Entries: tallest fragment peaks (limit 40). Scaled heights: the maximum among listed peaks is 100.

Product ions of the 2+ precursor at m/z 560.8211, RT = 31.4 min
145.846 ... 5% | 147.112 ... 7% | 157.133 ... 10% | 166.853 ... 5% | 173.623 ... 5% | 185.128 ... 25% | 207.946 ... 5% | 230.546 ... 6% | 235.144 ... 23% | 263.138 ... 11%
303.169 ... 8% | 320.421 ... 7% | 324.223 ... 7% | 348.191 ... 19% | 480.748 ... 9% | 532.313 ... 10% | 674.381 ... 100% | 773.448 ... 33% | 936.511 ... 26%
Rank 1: LAYVAAVNTAK
Match confidence: almost certain
Mods: none; Precursor error: -1.0 ppm; Measured neutral mass: 1119.628 Da; Order taken from the database: L1-A2, V7-A10
Marked peaks: 147.112 -> y1, 157.133 -> a2, 185.128 -> b2, 235.144 -> internal YV-CO, 263.138 -> internal YV, 348.191 -> b3, 532.313 -> y5, 674.381 -> y7, 773.448 -> y8, 936.511 -> y9

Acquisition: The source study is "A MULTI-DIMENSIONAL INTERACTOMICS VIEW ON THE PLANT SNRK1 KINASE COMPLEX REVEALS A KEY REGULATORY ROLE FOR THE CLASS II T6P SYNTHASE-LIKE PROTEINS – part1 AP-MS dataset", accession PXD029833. The sample comes from Arabidopsis thaliana. Digestion was done with trypsin.